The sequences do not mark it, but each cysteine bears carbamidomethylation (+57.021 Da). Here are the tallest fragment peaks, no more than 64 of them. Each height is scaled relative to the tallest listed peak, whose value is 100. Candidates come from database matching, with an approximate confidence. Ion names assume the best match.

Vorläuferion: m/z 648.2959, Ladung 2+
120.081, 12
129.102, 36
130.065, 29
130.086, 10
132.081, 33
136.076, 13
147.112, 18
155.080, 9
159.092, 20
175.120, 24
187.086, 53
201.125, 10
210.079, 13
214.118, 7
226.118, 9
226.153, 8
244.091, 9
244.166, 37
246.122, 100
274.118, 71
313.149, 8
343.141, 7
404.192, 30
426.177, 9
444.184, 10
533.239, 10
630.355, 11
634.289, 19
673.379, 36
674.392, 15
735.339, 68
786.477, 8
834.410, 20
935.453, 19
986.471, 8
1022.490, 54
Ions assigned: 129.10: y_1-H2O; 130.09: y_1-NH3; 147.11: y_1; 159.09: imm. W; 201.13: int TV; 244.17: y_2; 246.12: a_2; 274.12: b_2; 343.14: b_3-H2O; 404.19: y_3; 444.18: b_4-H2O; 533.24: y_4; 634.29: y_5; 735.34: y_6; 834.41: y_7; 935.45: y_8; 1022.49: y_9
ID: SWSTVTTECPK, probability 99%
Modified residues: only the fixed ones; Elemental formula: C55H86N14O20S; Theoretical neutral mass: 1294.5864 Da; Precursor error: -7.0 ppm; Matched intensity: 63%; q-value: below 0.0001; Precursor neutral mass: 1294.577 Da; Stretches of unproven order: S1-W2

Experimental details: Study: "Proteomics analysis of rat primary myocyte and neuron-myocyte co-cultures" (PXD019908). This sample is of Rattus norvegicus origin. The protease here was trypsin. Note that the instrument was Q Exactive.